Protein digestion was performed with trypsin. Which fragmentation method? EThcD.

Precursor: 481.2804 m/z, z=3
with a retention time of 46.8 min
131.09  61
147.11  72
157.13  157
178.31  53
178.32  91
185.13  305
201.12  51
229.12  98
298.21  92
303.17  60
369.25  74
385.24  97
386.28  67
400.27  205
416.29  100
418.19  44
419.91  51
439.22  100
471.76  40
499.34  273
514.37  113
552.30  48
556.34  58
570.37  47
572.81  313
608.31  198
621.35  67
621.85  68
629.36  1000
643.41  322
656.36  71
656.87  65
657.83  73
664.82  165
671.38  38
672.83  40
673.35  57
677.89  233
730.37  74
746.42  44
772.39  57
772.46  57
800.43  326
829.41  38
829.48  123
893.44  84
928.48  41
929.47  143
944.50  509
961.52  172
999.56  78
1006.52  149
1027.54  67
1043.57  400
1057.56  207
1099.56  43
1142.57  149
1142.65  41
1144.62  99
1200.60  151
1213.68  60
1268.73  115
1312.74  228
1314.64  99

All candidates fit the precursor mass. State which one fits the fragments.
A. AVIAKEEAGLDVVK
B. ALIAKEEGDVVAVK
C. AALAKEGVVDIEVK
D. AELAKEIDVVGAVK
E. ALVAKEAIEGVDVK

The answer is B.

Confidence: confident, 99%
Fragment assignments: 629.36 -> y(12) 2+ | 944.50 -> c(9) | 1043.57 -> c(10) | 800.43 -> z(8) | 643.41 -> c(6) | 572.81 -> y(11) 2+ | 185.13 -> b(2) | 499.34 -> z(5) | 677.89 -> z(13) 2+ | 1312.74 -> c(13) | 1057.56 -> z(10) | 400.27 -> z(4) | 157.13 -> a(2) | 929.47 -> z(9) | 829.48 -> c(8) | 514.37 -> c(5) | 416.29 -> y(4) | 1144.62 -> y(11) | 298.21 -> b(3) | 369.25 -> b(4) | 147.11 -> y(1) | 621.85 -> z(12) 2+ isotope | 386.28 -> c(4) | 621.35 -> z(12) 2+ | 656.87 -> c(13) 2+ | 131.09 -> z(1) | 1213.68 -> c(12) | 772.46 -> c(7) | 419.91 -> y(12) 3+ | 1142.65 -> c(11) | 671.38 -> z(7)